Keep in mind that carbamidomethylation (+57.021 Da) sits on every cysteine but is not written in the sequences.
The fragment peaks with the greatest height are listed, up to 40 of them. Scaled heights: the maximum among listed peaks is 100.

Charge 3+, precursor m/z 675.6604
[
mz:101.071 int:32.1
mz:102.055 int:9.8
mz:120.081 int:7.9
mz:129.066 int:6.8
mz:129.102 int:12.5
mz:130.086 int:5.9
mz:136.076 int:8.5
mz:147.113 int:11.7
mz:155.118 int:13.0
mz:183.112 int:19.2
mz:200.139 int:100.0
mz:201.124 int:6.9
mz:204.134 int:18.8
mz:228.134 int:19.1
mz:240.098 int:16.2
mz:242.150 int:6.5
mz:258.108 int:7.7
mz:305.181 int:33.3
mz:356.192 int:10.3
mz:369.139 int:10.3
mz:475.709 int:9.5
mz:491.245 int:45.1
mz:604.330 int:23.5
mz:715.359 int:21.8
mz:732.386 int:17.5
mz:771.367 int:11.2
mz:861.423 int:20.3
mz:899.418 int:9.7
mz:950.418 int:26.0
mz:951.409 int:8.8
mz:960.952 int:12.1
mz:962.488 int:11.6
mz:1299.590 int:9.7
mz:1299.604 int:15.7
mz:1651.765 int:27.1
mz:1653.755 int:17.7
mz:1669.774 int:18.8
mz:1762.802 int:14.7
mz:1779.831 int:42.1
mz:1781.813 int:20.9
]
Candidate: NLQQEISDLTEQLGETGK with a sodium ion in place of a proton (+21.982 Da) (unlocalised)
How sure: 0.45
Alternative assignments: NLQQEISDLTEQIGETGK + a sodium ion in place of a proton (+21.982 Da) (site open) 0.45
These differ only by I and L, which have the same mass.
Neutral mass: 2023.959 Da
Interpreted peaks (best match): 147.11: y1 | 204.13: y2 | 305.18: y3 | 491.25: y5 | 604.33: y6 | 732.39: y7 | 861.42: y8 | 962.49: y9 | 1299.60: y12 | 771.37: y14(2+) | 1669.77: y15 | 899.42: y16(2+) | 228.13: b2 | 356.19: b3 | 950.42: b8 | 129.10: y1-18 | 130.09: y1-17 | 715.36: y7-17 | 1651.77: y15-18 | 1779.83: y16-18 | 200.14: a2 | 183.11: int. IS-18 | 201.12: int. IS | 240.10: int. QE-18 | 242.15: int. LQ | 258.11: int. QE | 101.07: imm Q | 102.06: imm E

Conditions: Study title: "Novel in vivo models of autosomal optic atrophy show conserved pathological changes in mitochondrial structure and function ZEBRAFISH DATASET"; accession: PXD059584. Origin (species): Danio rerio. Digestion protease: trypsin. The mass spectrometer was Q Exactive. These are deconvoluted peaks, so an ion of higher charge, the precursor included, can appear at its 1+ m/z.